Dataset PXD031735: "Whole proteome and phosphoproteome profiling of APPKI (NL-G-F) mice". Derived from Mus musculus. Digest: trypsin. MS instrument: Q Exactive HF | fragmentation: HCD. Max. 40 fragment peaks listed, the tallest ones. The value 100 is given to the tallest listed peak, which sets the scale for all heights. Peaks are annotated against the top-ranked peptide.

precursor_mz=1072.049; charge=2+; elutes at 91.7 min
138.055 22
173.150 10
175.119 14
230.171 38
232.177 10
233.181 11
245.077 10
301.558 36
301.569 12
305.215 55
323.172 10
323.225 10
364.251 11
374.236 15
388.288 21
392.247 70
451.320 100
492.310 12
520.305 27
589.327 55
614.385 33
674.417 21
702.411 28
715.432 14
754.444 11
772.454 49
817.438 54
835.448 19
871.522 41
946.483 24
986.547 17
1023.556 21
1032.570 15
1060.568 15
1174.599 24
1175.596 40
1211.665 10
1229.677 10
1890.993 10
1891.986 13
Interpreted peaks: 451.320 y_1; 614.385 y_2; 715.432 y_3; 772.454 y_4; 871.522 y_5; 986.547 y_6; 392.247 b_1; 520.305 b_2; 754.444 y_4-H2O; 589.327 b_3-H3PO4; 702.411 b_4-H3PO4; 817.438 b_5-H3PO4; 946.483 b_6-H3PO4; 1174.599 b_8-H3PO4; 364.251 a_1; 492.310 a_2; 245.077 int(DE); 305.215 cleaved tag
Top hit: [+304.2071]-SQS[+79.9663]IDEIDVGTYK[+304.2071], probability 0.99
PTMs: a TMTpro tag on the N-terminus, phosphorylation on S3 and a TMTpro tag on K13 | Formula: C78[13C]14H150N17[15N]4O34P | Explained intensity: 62% | Bonds covered: 8 of 12 | Protein match: Leucine-rich repeat-containing protein 7 (Lrrc7, Q80TE7) | Position in protein: 947-959 | Precursor neutral mass: 2142.083 Da